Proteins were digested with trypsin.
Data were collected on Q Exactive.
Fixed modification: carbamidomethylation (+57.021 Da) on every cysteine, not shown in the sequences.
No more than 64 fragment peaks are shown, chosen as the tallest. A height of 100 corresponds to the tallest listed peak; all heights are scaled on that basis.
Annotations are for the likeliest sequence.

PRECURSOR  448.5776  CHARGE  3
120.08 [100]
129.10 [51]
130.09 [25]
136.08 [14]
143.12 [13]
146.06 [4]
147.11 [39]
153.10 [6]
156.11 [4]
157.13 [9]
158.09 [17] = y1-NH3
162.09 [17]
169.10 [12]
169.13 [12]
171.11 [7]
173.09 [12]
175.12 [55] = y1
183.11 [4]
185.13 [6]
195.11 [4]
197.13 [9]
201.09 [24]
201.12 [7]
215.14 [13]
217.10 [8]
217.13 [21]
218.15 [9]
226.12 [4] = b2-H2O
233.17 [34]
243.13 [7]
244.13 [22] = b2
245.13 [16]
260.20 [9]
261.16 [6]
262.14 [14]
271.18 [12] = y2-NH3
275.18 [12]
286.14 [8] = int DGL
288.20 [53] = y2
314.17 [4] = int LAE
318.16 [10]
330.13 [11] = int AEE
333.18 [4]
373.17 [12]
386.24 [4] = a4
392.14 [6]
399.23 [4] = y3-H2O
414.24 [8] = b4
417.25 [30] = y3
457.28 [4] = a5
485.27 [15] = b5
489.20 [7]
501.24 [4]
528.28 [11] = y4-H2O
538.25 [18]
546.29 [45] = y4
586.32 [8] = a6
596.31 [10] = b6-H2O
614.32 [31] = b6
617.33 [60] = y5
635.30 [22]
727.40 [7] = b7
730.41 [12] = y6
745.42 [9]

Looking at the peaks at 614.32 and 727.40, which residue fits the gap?
Difference 113.08, in line with leucine or isoleucine (L/I) (residue mass 113.08).

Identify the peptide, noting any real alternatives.
KDGLAELAEEIR - 99%

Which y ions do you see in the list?
y1, y2, y3, y4, y5 and y6.

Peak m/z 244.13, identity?
The identity of the m/z 244.13 peak is b2: the first 2 residues (KD), charge 1+.

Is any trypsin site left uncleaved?
Cleavage was missed after K1, for a total of 1.